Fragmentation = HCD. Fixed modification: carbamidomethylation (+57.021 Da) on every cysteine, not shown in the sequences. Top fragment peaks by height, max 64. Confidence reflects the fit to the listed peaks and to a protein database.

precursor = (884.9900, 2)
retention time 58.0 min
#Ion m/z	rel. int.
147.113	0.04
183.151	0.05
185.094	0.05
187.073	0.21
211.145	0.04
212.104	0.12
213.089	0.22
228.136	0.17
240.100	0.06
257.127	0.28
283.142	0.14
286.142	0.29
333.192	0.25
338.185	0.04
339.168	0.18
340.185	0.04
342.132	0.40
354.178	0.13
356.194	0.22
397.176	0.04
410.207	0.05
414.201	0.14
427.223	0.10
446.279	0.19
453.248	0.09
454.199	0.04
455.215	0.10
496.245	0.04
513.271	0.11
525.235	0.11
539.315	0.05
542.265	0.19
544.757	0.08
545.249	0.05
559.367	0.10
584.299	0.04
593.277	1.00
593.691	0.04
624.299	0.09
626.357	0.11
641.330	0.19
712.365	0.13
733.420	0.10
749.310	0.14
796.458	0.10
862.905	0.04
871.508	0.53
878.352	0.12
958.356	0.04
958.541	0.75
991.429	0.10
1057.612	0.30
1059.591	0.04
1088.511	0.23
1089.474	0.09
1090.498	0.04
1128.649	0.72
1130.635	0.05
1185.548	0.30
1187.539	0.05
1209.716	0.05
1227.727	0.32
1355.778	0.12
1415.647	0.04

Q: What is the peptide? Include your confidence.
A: DAVQQVAVSPSGALLWK
Match confidence: 0.99
Alternative assignments: none

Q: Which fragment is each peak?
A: y1+ at 147.113, y2+ at 333.192, y3+ at 446.279, y4+ at 559.367, y8+ at 871.508, y9+ at 958.541, y10+ at 1057.612, y11+ at 1128.649, y12+ at 1227.727, y13+ at 1355.778, b2+ at 187.073, b3+ at 286.142, b4+ at 414.201, b5+ at 542.265, b6+ at 641.330, b7+ at 712.365, y12-H2O+ at 1209.716, y14-H2O++ at 733.420, b4-NH3+ at 397.176, b5-NH3+ at 525.235, b6-NH3+ at 624.299, internal SP at 185.094, internal VQ at 228.136, internal QQ at 257.127, internal VQQ at 356.194

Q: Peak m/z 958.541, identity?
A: m/z 958.541 corresponds to y9+, i.e. the last 9 residues (SPSGALLWK), charge 1+.

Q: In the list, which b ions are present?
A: b2, b3, b4, b5, b6 and b7.

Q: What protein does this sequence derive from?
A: Tectonin beta-propeller repeat-containing protein 2 (TECPR2, O15040), residues 849 to 865.

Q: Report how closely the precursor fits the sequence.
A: The theoretical value, m/z 884.9832, yields a relative error of +7.6 ppm.